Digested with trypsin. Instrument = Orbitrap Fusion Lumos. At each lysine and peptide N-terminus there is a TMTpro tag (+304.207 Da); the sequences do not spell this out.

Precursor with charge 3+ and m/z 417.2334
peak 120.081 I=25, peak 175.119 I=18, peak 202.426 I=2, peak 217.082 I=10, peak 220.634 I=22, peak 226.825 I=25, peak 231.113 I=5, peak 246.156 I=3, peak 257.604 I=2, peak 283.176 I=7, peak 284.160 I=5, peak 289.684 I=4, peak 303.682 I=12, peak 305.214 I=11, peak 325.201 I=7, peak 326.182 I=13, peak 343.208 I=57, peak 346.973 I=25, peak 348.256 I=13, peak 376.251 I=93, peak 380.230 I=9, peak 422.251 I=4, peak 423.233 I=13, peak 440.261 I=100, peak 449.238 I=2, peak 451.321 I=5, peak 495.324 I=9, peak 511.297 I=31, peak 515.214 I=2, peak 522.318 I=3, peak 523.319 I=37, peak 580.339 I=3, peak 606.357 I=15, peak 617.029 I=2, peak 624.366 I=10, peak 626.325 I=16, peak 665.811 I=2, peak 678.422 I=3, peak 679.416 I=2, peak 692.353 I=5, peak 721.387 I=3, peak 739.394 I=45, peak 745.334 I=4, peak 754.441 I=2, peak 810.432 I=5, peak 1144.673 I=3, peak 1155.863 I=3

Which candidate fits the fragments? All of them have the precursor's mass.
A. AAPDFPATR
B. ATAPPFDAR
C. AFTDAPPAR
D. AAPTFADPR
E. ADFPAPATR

C

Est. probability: 0.99
Matched peaks: 175.12 = y1 +R | 246.16 = y2 +A | 343.21 = y3 +P | 440.26 = y4 +P | 220.63 = y4(2+) | 511.30 = y5 +A | 626.33 = y6 +D | 376.25 = b1 +A | 523.32 = b2 +F | 624.37 = b3 +T | 739.39 = b4 +D | 810.43 = b5 +A | 326.18 = y3-17 | 422.25 = y4-18 | 423.23 = y4-17 | 606.36 = b3-18 | 721.39 = b4-18 | 348.26 = a1 | 495.32 = a2 | 217.08 = internal TD | 120.08 = imm. F | 305.21 = intact tag